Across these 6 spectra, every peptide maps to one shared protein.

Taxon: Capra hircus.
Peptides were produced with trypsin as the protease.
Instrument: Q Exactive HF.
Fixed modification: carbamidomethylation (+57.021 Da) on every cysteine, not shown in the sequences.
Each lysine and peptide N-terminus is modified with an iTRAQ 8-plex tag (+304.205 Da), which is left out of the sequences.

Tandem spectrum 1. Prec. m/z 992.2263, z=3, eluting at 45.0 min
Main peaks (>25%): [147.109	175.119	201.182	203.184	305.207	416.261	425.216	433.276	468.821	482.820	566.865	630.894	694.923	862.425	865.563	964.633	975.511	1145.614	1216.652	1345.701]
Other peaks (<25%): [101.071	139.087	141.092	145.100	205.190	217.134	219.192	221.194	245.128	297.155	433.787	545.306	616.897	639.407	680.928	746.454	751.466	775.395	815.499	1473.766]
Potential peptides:
1. QKVPAQQLQEAGILSTEELQR (99%)
Explained peaks:
mz,ion
101.071,Q immonium
175.119,y1
297.155,PAQ internal
416.261,y3
425.216,PAQQ internal
433.276,b1
482.820,b3++
545.306,y4
566.865,b5++
630.894,b6++
694.923,b7++
751.466,b8++
775.395,y6
815.499,b9++
862.425,y7
865.563,b2
964.633,b3
975.511,y8
1145.614,y10
1216.652,y11
1345.701,y12
1473.766,y13

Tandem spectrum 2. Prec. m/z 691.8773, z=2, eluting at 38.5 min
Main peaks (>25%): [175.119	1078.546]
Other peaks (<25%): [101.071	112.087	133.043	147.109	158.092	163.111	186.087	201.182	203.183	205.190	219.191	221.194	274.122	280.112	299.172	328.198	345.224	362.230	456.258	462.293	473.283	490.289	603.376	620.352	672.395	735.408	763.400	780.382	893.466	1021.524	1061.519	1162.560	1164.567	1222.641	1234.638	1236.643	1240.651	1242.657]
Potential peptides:
1. GQLCFQGLR (99%)
Explained peaks:
mz,ion
101.071,Q immonium
112.087,R-NH3 immonium
133.043,C(cam) immonium
158.092,y1-NH3
175.119,y1
186.087,QG internal
274.122,LC internal
299.172,QGL internal
328.198,y3-NH3
345.224,y3
362.230,b1
456.258,y4-NH3
462.293,a2
473.283,y4
490.289,b2
603.376,b3
620.352,y5
735.408,a4
763.400,b4
780.382,y6
893.466,y7
1021.524,y8

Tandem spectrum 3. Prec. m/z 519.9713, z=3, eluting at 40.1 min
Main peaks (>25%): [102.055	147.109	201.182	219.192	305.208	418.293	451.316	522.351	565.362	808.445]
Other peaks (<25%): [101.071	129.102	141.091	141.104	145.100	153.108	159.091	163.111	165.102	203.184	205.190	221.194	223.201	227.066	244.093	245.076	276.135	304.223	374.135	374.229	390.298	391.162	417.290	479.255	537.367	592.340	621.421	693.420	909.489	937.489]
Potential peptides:
1. LFQDEVAK (99%)
Explained peaks:
mz,ion
101.071,Q immonium
102.055,E immonium
227.066,DE-H2O internal
244.093,QD internal
245.076,DE internal
276.135,FQ internal
305.208,intact tag
390.298,a1
391.162,FQD internal
418.293,b1
451.316,y1
522.351,y2
537.367,a2
565.362,b2
621.421,y3
693.420,b3
808.445,b4
909.489,a5
937.489,b5

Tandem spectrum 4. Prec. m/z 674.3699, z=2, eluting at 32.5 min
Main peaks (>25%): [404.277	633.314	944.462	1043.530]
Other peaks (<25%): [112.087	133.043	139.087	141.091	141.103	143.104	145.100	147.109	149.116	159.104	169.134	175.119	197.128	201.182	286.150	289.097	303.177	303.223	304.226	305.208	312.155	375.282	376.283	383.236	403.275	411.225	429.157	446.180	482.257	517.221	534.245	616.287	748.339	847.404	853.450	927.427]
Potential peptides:
1. VPVDVACQR (99%)
Explained peaks:
mz,ion
112.087,R-NH3 immonium
133.043,C(cam) immonium
169.134,PV-CO internal
175.119,y1
197.128,PV internal
286.150,y2-NH3
289.097,CQ internal
303.177,y2
312.155,PVD internal
376.283,a1
404.277,b1
411.225,PVDV internal
446.180,y3-NH3
482.257,PVDVA internal
517.221,y4-NH3
534.245,y4
616.287,y5-NH3
633.314,y5
748.339,y6
847.404,y7
927.427,y8-NH3
944.462,y8

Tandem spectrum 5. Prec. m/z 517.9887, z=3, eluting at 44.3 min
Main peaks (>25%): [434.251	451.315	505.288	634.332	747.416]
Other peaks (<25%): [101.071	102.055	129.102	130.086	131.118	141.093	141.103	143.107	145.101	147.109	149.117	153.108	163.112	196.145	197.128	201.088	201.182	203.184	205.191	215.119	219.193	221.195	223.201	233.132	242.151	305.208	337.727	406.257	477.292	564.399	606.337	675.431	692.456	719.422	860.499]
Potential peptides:
1. EAELLQLK (99%)
Explained peaks:
mz,ion
101.071,Q immonium
102.055,E immonium
201.088,AE internal
242.151,LQ internal
406.257,a1
434.251,b1
451.315,y1
477.292,a2
505.288,b2
564.399,y2
606.337,a3
634.332,b3
675.431,y3-NH3
692.456,y3
719.422,a4
747.416,b4
860.499,b5

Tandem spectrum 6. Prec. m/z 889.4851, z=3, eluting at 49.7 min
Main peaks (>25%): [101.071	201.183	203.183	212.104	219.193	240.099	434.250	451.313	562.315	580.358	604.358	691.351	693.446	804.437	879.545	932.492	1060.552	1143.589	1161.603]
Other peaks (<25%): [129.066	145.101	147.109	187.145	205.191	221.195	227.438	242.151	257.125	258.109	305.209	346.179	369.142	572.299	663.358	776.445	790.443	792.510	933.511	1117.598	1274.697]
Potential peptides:
1. EQELQQTLQQEQSVLEK (99%)
Explained peaks:
mz,ion
101.071,Q immonium
240.099,QE-H2O internal
242.151,LQ internal
257.125,QQ internal
258.109,QE internal
305.209,intact tag
434.250,b1
451.313,y1
562.315,b2
580.358,y2
663.358,a3
691.351,b3
693.446,y3
776.445,a4
792.510,y4
804.437,b4
879.545,y5
932.492,b5
1060.552,b6
1143.589,b7-H2O
1161.603,b7
1274.697,b8

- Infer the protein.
  Plectin (PLEC, A0A452FMX3).